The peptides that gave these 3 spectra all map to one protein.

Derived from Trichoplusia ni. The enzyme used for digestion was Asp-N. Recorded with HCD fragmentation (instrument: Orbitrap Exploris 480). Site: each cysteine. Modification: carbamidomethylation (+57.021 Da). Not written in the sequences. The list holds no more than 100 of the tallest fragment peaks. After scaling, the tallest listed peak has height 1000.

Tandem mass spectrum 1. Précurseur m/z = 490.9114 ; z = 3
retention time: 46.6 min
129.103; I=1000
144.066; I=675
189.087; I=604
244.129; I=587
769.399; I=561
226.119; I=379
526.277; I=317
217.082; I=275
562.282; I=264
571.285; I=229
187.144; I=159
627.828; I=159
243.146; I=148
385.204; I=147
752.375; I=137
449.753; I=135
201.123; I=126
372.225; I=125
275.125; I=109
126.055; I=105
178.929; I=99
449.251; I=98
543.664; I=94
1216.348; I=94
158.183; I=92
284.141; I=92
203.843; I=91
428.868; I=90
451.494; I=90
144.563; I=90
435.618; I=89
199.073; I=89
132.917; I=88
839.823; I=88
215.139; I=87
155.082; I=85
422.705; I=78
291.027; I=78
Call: DTIEDKPWNKPGA, 99%
Peak annotations: y(3) (244.129), y(4) (372.225), y(7) (769.399), y(7)(2+) (385.204), y(8)(2+) (449.251), y(10)(2+) (571.285), y(11)(2+) (627.828), b(2) (217.082), y(3)-18 (226.119), y(7)-17 (752.375), y(10)-18(2+) (562.282), b(2)-18 (199.073), a(2) (189.087), int. PG (155.082), int. TI-28 (187.144), int. TI (215.139), int. NK (243.146), int. PW (284.141), int. KPWN (526.277)

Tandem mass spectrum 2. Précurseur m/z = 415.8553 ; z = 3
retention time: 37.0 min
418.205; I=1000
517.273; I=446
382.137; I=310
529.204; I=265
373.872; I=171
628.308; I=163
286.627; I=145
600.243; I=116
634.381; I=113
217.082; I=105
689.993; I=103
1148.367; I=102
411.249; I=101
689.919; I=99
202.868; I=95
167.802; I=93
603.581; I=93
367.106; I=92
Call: DEHFAEVGREG, 99%
Peak annotations: y(4) (418.205), y(5) (517.273), b(3) (382.137), b(4) (529.204), b(5) (600.243), y(6)-18 (628.308), a(2) (217.082)

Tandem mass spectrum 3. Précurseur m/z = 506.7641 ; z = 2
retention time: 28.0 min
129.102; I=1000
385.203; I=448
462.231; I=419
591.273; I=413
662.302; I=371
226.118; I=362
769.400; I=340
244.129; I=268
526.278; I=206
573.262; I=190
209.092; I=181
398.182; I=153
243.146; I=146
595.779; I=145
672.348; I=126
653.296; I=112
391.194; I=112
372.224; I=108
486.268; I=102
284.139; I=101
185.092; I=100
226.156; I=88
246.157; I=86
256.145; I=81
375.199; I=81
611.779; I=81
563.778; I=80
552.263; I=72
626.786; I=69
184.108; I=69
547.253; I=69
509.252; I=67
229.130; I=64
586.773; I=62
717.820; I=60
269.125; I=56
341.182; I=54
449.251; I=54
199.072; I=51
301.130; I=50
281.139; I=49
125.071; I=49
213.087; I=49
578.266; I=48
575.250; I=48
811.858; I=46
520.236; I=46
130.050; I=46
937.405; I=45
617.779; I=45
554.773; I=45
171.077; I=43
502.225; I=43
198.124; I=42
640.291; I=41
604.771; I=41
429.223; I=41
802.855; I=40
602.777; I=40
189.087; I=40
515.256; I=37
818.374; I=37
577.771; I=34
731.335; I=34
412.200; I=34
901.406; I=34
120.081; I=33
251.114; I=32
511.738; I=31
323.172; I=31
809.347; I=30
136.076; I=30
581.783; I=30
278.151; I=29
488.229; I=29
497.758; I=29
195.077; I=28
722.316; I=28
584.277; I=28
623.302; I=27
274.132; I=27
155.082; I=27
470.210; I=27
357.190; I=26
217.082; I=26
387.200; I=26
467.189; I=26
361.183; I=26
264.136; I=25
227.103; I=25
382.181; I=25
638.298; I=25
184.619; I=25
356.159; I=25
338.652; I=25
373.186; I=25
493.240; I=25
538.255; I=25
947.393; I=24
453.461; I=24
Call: DKPWNKPGA, 99%
Peak annotations: y(4) (372.224), y(5) (486.268), y(6) (672.348), y(8)(2+) (449.251), b(2) (244.129), b(3) (341.182), b(4)(2+) (264.136), b(6) (769.400), b(6)(2+) (385.203), b(2)-18 (226.118), b(2)-17 (227.103), b(3)-18 (323.172), b(4)-18 (509.252), precursor-18(2+) (497.758), int. PWN (398.182), int. WNK (429.223), int. KPWN (526.278)

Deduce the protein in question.
Pre-mRNA 3'-end-processing factor FIP1 (LOC113492887, A0A7E5VDM3).

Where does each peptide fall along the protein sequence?
DEHFAEVGREG (71-81), DTIEDKPWNKPGA (170-182), DKPWNKPGA (174-182).

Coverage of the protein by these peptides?
Out of 512 residues, 24; that is 5%.